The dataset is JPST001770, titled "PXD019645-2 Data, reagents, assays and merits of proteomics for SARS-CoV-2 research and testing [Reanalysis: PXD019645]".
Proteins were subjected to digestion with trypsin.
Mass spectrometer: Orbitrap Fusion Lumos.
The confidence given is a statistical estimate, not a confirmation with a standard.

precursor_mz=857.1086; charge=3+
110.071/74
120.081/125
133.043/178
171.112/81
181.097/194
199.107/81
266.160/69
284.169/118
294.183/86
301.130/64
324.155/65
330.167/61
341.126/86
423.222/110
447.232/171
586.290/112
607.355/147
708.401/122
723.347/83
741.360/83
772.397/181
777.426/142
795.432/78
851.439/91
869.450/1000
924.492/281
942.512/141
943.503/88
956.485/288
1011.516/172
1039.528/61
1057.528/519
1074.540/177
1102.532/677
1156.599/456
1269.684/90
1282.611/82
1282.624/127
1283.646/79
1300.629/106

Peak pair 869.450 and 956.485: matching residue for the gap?
Delta = 87.035; match: serine (S) (residue mass 87.032).

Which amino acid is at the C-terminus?
It is lysine (K).

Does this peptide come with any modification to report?
Yes. Reportable: carbamidomethylation on C10.

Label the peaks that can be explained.
y2 +HK (284.169); y3 +Y (447.232); y6 +PEV (772.397); y7 +P (869.450); y8 +S (956.485); y9 +T (1057.528); y10 +V (1156.599); y11 +L (1269.684); b6 (607.355); b7 +T (708.401); b8 +S (795.432); b9 +F (942.512); b10 +C[Carbamidomethyl] (1102.532); b12 +PT (1300.629); y2-H2O (266.160); y9-H2O (1039.528); b8-H2O (777.426); b9-H2O (924.492); b12-H2O (1282.624); a10 (1074.540); p-NH3^3 (851.439); PT-CO internal (171.112); PT-H2O internal (181.097); PT internal (199.107); YH internal (301.130); PPE internal (324.155); PPEV internal (423.222); PPEVY internal (586.290); PPEVYH internal (723.347); imm(H) (110.071); imm(F) (120.081); imm(C(cam)) (133.043)

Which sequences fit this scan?
1) ILSHGVTSFC[Carbamidomethyl]PTLVTSPPEVYHK (99%)

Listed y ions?
y2, y3, y6, y7, y8, y9, y10 and y11.